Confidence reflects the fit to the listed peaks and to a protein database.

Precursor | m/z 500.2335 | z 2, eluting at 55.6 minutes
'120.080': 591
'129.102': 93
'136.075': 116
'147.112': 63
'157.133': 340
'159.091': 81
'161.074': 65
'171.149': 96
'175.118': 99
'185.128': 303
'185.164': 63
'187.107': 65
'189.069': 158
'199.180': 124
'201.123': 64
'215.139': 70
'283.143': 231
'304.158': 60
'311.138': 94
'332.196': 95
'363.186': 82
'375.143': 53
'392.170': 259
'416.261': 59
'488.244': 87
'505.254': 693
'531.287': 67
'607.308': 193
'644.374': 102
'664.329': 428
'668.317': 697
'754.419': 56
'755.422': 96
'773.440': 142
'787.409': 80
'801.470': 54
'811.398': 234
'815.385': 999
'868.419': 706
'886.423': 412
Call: MGFGPFSEK (confidence 99%)
Molecular formula: C46H66N10O13S | Mass error: -0.7 ppm | Matched intensity: 32% | Backbone bonds with an ion: 6 of 8 | Source protein: Fibronectin type-III domain-containing protein 3A (FNDC3A, Q9Y2H6) | Protein positions: 741-749 | Measured neutral mass: 998.452 Da
Identified fragments: y8 (868.419), imm F (120.080), y6 (664.329), y7 (811.398), y5 (607.308), b2 (189.069), y1-18 (129.102), y3 (363.186), a2 (161.074), y1 (147.112), y5^2+ (304.158)

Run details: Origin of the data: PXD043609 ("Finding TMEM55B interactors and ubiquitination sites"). The sample is from Homo sapiens. The study asks how the lysosomal protein TMEM55B coordinates cellular responses to oxidative stress. GFP-tagged TMEM55B (wild type or the PPXY-motif mutant P66A) was immunoprecipitated from U2OS cells treated with or without sodium arsenite, and the interactors and ubiquitination sites of TMEM55B were identified by mass spectrometry. Sample details: strain: U2OS; material: cells; genotype: overexpression of TMEM55B-GFP; extract: GFP immunoprecipitation, gel bands. Digested with trypsin. MS/MS on Orbitrap Fusion Lumos, fragmentation by HCD.